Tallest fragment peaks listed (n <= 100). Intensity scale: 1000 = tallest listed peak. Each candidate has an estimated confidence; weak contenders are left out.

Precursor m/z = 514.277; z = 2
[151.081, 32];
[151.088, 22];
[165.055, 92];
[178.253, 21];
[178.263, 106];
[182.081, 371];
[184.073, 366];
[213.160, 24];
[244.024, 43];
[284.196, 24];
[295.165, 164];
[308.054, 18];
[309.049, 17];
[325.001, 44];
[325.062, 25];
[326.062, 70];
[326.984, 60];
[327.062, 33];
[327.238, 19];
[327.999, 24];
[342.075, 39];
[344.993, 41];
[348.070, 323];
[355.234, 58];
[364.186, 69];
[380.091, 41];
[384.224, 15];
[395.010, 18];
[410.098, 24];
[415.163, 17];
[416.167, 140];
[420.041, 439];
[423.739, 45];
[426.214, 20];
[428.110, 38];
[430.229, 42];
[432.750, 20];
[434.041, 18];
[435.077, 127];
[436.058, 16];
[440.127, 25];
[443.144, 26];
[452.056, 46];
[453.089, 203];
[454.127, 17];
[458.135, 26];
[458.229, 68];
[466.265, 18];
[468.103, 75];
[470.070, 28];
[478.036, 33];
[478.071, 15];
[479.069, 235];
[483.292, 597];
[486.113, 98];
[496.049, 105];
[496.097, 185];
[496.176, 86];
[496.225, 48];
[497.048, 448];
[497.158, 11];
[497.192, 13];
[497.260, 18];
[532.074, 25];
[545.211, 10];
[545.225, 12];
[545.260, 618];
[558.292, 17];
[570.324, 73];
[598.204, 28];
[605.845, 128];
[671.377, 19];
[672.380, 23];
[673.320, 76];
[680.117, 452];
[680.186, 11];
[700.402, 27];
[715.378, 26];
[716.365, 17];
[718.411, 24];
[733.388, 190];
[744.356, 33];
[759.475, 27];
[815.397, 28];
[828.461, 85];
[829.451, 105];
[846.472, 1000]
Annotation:
182.081  y1
295.165  y2
458.229  y3
545.260  y4
673.320  y5
744.356  y6
815.397  y7
213.160  b2
284.196  b3
355.234  b4
483.292  b5
570.324  b6
733.388  b7
846.472  b8
466.265  b5-NH3
715.378  b7-H2O
716.365  b7-NH3
828.461  b8-H2O
829.451  b8-NH3
327.238  a4
364.186  int SYL
Leading candidate: LVAAQSYLY [confident]
Modified residues: none
Monoisotopic mass: 1026.5386 Da
Explained intensity: 43%
Protein match: E3 ubiquitin-protein ligase TRAF7 (TRAF7, Q6Q0C0)
Species: Homo sapiens
Precursor neutral mass: 1026.539 Da
Order not fixed by the main ion series: L1-V2

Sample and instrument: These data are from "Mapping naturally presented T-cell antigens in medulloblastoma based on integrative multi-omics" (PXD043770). The analysed material came from Homo sapiens. Conditions of this sample: material: brain tumor tissue; clinical group: medulloblastoma; extract: HLA class I immunoprecipitation (W6/32). Protease treatment was omitted before the peptides were measured. Acquisition details: instrument Orbitrap Fusion Lumos, fragmentation CID.